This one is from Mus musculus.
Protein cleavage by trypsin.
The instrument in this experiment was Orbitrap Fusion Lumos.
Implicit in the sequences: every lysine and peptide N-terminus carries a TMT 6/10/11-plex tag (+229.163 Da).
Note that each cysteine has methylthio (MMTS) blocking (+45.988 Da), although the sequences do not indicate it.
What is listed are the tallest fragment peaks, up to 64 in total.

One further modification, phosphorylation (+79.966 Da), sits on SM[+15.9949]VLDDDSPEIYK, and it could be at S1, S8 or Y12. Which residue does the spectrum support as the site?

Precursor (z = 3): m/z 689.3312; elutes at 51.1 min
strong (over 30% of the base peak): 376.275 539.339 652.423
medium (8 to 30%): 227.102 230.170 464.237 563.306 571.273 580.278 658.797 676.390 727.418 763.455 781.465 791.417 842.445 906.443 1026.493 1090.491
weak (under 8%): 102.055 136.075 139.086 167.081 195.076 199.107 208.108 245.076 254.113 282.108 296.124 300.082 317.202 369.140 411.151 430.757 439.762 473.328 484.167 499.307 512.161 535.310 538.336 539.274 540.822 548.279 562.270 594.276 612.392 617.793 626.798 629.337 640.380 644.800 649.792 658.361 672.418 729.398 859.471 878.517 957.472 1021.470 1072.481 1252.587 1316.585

SM[+15.9949]VLDDDS[+79.9663]PEIYK, modified at S8. The modification must be on S8, not on Y12, to fit y(2) at 539.339, y(3) at 652.423 and y(4) at 781.465. Putting the modification on S8 matches b(3) at 563.306, b(4) at 676.390 and b(6) at 906.443; putting it on S1 does not.

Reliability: 99%
Ions assigned: 102.055: imm. E, 136.075: imm. Y, 199.107: internal PE-CO, 227.102: internal PE, 230.170: intact tag, 317.202: b(1), 376.275: y(1), 430.757: y(5)-H2O^2+, 439.762: y(5)^2+, 464.237: b(2), 499.307: b(3)-CH4SO, 535.310: a(3), 539.339: y(2), 563.306: b(3), 612.392: b(4)-CH4SO, 652.423: y(3), 676.390: b(4), 727.418: b(5)-CH4SO, 763.455: y(4)-H2O, 781.465: y(4), 791.417: b(5), 842.445: b(6)-CH4SO, 878.517: y(5), 906.443: b(6), 957.472: b(7)-CH4SO, 1021.470: b(7), 1090.491: b(8)-H3PO4, 1316.585: b(10)-H3PO4